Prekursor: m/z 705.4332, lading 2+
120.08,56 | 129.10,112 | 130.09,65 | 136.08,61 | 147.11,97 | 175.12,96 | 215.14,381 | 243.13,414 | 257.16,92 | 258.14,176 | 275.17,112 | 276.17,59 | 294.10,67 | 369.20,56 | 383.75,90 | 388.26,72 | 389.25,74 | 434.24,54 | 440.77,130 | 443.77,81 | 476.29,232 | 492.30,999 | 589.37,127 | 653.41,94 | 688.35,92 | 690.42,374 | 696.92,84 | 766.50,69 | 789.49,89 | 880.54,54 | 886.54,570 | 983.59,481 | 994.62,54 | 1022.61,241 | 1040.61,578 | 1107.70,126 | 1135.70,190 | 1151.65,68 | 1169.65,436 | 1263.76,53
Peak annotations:
- 147.11: y(1)
- 275.17: y(2)
- 388.26: y(3)
- 653.41: b(7)
- 766.50: b(8)
- 383.75: b(8)^2
- 880.54: b(9)
- 440.77: b(9)^2
- 476.29: b(10)^2
- 1022.61: b(11)
- 1135.70: b(12)
- 1263.76: b(13)
- 129.10: y(1)-H2O
- 130.09: y(1)-NH3
- 257.16: y(2)-H2O
- 258.14: y(2)-NH3
- 994.62: a(11)
- 1107.70: a(12)
- 696.92: prec-NH3^2
Ranking:
1) RLAAVAAINAAIQK, 0.99
Modifications: none
Molecular formula: C62H112N20O17
Theoretical neutral mass: 1408.8514 Da
Error: +0.3 ppm
Share of listed intensity explained: 29%
Cleavages seen: 7 of 13
Protein: Ras GTPase-activating-like protein IQGAP1 (Iqgap1, Q9JKF1)
Residues: 388-401
Species: Mus musculus
Measured neutral mass: 1408.852 Da
Likely co-fragmented peptide: LEEGPPVTTVLTR (2+), giving y(1) 175.12, b(2) 243.13, y(2) 276.17, y(3) 389.25, y(5) 589.37, y(6) 690.42, y(7) 789.49, y(8) 886.54, y(9) 983.59, y(10) 1040.61, y(11) 1169.65

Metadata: The sample analysed here came from Mus musculus. The sample: material: bone marrow-derived macrophages; genotype: wild type; treatment: LPS plus ATP; dose: LPS 500 ng/mL, ATP 5 mM; extract: anti-ASC immunoprecipitation. The protein sample was treated with trypsin for digestion. These are HCD spectra acquired on Q Exactive HF.